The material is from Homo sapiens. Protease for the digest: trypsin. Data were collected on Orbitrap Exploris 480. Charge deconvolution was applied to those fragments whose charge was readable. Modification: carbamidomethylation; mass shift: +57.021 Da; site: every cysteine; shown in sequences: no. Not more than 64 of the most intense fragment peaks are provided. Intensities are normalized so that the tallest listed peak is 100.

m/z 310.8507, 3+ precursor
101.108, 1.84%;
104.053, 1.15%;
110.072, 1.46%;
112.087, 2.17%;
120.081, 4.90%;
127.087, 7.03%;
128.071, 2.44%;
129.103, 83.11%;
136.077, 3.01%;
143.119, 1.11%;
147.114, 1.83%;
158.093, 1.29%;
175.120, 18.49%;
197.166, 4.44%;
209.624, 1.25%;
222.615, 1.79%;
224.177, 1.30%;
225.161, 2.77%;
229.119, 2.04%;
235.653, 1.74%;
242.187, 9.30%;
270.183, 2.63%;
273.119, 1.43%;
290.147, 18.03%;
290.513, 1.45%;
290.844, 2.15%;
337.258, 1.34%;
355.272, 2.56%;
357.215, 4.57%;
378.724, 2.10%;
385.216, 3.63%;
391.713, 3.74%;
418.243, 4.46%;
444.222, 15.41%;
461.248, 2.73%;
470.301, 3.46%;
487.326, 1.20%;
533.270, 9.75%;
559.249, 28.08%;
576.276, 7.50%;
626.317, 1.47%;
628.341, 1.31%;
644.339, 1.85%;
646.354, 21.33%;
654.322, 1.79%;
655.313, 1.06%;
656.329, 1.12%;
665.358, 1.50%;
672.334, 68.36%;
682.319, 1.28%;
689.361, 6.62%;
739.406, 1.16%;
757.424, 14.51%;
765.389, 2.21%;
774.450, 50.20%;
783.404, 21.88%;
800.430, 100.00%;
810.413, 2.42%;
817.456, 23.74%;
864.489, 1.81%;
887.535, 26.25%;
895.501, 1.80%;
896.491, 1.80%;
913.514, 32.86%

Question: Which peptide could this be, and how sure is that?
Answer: LKLDK(carb)DR
Certainty: highly likely
Alternative assignments: -

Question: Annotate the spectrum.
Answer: imm K at 101.108, imm R-NH3 at 112.087, y1-NH3 at 158.093, y1 at 175.120, y3-NH3^2 at 222.615, b2-H2O at 224.177, b2-NH3 at 225.161, internal LD at 229.119, b4^2 at 235.653, b2 at 242.187, y2-NH3 at 273.119, y2 at 290.147, b3-H2O at 337.258, b3 at 355.272, internal KLD at 357.215, y3-NH3 at 444.222, y3 at 461.248, b4 at 470.301, y4-NH3 at 559.249, y4 at 576.276, y5-NH3 at 672.334, y5 at 689.361, b6-NH3 at 739.406, y6-NH3 at 800.430, y6 at 817.456

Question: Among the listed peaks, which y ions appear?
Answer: y1, y2, y3, y4, y5 and y6.

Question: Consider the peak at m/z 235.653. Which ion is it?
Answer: The identity of the m/z 235.653 peak is b4^2: the first 4 residues (LKLD), charge 2+.

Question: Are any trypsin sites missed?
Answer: Total missed: 1 (after K2).